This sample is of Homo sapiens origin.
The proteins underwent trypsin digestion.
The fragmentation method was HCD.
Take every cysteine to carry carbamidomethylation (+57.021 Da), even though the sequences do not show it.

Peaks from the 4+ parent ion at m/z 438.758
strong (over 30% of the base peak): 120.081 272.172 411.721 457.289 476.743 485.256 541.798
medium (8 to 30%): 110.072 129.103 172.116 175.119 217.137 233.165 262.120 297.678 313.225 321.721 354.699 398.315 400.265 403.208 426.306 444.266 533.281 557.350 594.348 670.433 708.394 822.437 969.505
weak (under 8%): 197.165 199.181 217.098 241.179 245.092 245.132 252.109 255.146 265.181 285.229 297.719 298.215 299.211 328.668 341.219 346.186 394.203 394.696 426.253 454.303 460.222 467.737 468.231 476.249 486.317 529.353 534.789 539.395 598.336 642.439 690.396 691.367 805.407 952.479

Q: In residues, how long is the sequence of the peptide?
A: Residues: 15.

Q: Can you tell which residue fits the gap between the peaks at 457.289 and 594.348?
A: Spacing 137.059 -> histidine (H), residue mass 137.059.

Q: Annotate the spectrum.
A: Imm-H (110.07), Imm-F (120.08), y1 (175.12), a2 (217.14), b2 (245.13), NH internal (252.11), y2-NH3 (255.15), FN internal (262.12), y2 (272.17), y5²⁺ (297.68), AIL internal (298.22), IKA internal (313.23), y6-NH3²⁺ (346.19), y6²⁺ (354.70), y3 (400.27), y7-NH3²⁺ (403.21), y7²⁺ (411.72), b4-H2O (426.25), IKAI internal (426.31), b4 (444.27), y4 (457.29), y8-NH3²⁺ (476.74), y8²⁺ (485.26), a5 (529.35), y9-NH3²⁺ (533.28), y9²⁺ (541.80), b5 (557.35), y5 (594.35), y10²⁺ (598.34), a6 (642.44), b6 (670.43), y12²⁺ (690.40), y6-NH3 (691.37), y6 (708.39), y7-NH3 (805.41), y7 (822.44), y8-NH3 (952.48), y8 (969.51)

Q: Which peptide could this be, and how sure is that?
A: MIKAILIFNNHGKPR, probability 99%

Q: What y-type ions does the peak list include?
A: y1, y2, y3, y4, y5, y6, y7, y8, y9, y10 and y12.

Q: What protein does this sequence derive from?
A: AP-3 complex subunit sigma-1 (AP3S1, Q92572), residues 1 to 15.